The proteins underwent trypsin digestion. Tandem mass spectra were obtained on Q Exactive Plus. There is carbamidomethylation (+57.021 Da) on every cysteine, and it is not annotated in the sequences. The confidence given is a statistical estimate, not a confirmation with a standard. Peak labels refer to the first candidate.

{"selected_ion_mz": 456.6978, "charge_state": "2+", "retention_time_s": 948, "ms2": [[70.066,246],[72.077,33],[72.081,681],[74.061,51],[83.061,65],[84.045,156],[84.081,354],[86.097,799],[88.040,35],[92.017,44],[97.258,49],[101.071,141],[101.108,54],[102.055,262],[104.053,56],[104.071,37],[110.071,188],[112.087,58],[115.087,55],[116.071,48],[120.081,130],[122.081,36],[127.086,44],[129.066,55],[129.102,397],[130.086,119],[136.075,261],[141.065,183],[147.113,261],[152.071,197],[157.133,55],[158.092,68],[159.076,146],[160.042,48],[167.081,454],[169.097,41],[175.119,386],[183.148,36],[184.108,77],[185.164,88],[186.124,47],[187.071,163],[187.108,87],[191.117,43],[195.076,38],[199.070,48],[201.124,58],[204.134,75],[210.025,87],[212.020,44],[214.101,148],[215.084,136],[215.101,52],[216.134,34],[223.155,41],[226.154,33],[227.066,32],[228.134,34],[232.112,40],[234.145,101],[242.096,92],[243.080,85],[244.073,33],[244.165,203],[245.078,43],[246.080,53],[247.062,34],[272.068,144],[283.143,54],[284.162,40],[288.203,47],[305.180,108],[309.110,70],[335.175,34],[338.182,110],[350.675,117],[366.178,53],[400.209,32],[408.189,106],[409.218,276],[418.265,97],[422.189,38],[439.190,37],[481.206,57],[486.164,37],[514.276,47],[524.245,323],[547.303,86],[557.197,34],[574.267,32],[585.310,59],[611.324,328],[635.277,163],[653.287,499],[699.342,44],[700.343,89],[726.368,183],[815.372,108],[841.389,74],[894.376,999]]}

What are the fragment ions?
  84.045 immonium E-H2O
  88.040 immonium D
  101.071 a1
  102.055 immonium E
  104.053 immonium M
  112.087 immonium R-NH3
  136.075 immonium Y
  158.092 y1-NH3
  175.119 y1
  232.112 a2
  242.096 b2-H2O
  243.080 b2-NH3
  338.182 y2
  409.218 y3
  486.164 b4-H2O
  524.245 y4
  557.197 b5-H2O
  635.277 y5-H2O
  653.287 y5

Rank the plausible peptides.
QMEDAYR - 0.99

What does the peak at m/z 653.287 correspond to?
m/z 653.287 is y5: the last 5 residues (EDAYR), charge 1+.

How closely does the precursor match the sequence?
The expected m/z is 456.6976, making the error +0.4 ppm.